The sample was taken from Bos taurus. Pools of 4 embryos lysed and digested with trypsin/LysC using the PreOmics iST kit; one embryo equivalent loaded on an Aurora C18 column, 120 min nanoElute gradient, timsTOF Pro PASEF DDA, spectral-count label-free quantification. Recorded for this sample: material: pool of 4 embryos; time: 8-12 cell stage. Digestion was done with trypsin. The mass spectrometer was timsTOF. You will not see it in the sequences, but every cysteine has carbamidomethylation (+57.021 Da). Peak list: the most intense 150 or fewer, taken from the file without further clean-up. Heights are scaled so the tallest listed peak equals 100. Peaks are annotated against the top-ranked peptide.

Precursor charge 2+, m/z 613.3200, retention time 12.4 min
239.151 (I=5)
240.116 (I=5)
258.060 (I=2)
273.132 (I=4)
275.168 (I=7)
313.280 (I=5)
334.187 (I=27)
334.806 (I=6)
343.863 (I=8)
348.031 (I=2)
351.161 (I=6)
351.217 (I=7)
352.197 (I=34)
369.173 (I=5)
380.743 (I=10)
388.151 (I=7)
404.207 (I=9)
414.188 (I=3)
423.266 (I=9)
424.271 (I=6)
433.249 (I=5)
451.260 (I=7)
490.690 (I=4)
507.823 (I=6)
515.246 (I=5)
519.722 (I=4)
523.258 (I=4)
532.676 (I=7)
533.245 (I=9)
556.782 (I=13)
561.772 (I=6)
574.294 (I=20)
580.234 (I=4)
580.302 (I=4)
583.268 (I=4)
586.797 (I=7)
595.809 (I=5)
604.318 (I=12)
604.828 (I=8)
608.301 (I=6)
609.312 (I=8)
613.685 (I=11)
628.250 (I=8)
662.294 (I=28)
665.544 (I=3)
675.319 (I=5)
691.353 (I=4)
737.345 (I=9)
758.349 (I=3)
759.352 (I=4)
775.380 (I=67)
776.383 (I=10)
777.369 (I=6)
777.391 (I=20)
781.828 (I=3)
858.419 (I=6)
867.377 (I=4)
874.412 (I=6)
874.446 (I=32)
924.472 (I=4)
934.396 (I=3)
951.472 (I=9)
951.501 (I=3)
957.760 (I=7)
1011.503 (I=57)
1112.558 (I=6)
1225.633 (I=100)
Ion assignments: 275.168: y2 +QK | 404.207: y3 +E | 533.245: y4 +E | 662.294: y5 +E | 775.380: y6 +L | 874.446: y7 +V | 1011.503: y8 +H | 1112.558: y9 +T | 556.782: y9++ | 352.197: b3 +LTH | 451.260: b4 +V | 951.472: b8 | 515.246: y4-H2O | 758.349: y6-NH3 | 334.187: b3-H2O | 433.249: b4-H2O | 423.266: a4 | 604.318: precursor-H2O++ | 1225.633: precursor | 776.383: y6 isotope
Leading candidate: LTHVLEEEQK (prob. 0.99)
PTMs: none | Molecular formula: C53H88N14O19 | Error: -7.8 ppm | Matched intensity: 61% | Source protein: Ubiquinone biosynthesis protein COQ9, mitochondrial (COQ9, Q2NL34) | Species: Bos taurus | Neutral mass: 1224.625 Da